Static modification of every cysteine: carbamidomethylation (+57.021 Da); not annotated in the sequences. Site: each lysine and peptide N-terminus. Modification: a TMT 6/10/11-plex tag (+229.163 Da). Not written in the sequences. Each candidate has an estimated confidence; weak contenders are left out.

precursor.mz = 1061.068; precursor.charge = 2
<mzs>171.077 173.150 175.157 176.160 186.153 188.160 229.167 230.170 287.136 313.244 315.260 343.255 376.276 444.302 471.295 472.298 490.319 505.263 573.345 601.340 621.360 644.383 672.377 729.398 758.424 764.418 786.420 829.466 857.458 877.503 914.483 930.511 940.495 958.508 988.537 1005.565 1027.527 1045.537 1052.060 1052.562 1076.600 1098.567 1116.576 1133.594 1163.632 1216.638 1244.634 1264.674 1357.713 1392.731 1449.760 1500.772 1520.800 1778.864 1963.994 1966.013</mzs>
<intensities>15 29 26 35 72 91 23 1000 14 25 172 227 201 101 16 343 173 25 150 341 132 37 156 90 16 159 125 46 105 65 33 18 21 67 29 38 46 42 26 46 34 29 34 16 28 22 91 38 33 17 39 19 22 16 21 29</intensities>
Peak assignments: 230.170: tag ion, 287.136: int. SAQ, 315.260: a(1), 343.255: b(1), 376.276: y(1), 444.302: a(2), 472.298: b(2), 490.319: y(2), 573.345: a(3), 601.340: b(3), 621.360: y(3), 644.383: a(4), 672.377: b(4), 729.398: b(5), 758.424: a(6), 764.418: y(4), 786.420: b(6), 829.466: a(7), 857.458: b(7), 877.503: y(5), 930.511: a(8), 940.495: b(8)-H2O, 958.508: b(8), 988.537: y(6)-NH3, 1005.565: y(6), 1027.527: b(9)-H2O, 1045.537: b(9), 1052.060: precursor-H2O²⁺, 1052.562: precursor-NH3²⁺, 1076.600: y(7), 1098.567: b(10)-H2O, 1116.576: b(10), 1163.632: y(8), 1216.638: a(11), 1244.634: b(11), 1264.674: y(9), 1357.713: b(12), 1392.731: y(11), 1449.760: y(12), 1500.772: b(13), 1520.800: y(13)
Top hit: LEEAGGATSAQIE[Methyl]MNK (prob. 90%)
Modified residues: methylation on E13
Chemical formula: C84[13C]8H155N21[15N]2O31S
Monoisotopic mass: 2120.1189 Da
Intensity explained: 90%
Measured neutral mass: 2120.121 Da
Stretches of unproven order: none

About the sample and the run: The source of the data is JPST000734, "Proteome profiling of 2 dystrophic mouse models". The sample analysed here came from Mus musculus. Proteins were proteolysed with trypsin. The peptide ions were fragmented by HCD; the mass spectrometer was Q Exactive.